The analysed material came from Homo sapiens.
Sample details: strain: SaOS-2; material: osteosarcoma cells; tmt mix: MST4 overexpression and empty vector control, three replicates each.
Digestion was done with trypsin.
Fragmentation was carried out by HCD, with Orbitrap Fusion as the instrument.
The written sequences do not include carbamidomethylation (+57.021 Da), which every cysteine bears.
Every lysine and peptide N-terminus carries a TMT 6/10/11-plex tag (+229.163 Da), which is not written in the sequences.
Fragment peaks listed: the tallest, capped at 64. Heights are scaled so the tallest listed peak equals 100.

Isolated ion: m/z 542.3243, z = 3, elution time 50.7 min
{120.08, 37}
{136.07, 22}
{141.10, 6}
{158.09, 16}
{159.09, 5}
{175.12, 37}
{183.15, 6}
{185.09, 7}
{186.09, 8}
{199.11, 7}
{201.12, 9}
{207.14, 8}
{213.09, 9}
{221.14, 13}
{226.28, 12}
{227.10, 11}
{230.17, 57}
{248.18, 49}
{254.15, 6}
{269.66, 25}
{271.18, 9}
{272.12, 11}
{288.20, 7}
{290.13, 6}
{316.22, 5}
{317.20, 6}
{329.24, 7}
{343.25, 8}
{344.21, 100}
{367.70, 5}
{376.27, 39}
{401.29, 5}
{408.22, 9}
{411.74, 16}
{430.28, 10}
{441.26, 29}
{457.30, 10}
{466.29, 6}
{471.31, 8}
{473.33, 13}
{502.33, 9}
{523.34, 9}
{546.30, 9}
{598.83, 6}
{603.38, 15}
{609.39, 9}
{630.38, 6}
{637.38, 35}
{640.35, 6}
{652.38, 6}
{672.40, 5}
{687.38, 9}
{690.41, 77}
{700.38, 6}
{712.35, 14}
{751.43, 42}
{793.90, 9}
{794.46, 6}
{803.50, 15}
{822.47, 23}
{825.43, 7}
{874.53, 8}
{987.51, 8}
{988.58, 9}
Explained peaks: 175.12 y1+ +R | 288.20 y2+ +L | 401.29 y3+ +L | 502.33 y4+ +T | 603.38 y5+ +T | 690.41 y6+ +S | 803.50 y7+ +I | 874.53 y8+ +A | 988.58 y9+ +N | 344.21 b1+ +N | 441.26 b2+ +P | 637.38 b4+ +PV | 751.43 b5+ +N | 822.47 b6+ +A | 158.09 y1-NH3+ | 271.18 y2-NH3+ | 672.40 y6-H2O+ | 316.22 a1+ | 609.39 a4+ | 186.09 internal NA | 201.12 internal IS | 272.12 internal STT-H2O | 290.13 internal STT | 408.22 internal PPVN | 230.17 intact tag
Rank 1: NPPVNAISTTLLR
Assignment confidence: near certain, 99%
Formula: C69[13C]4H126N19[15N]O21
Theoretical neutral mass: 1623.9511 Da
Precursor error: -0.0 ppm
Species: Homo sapiens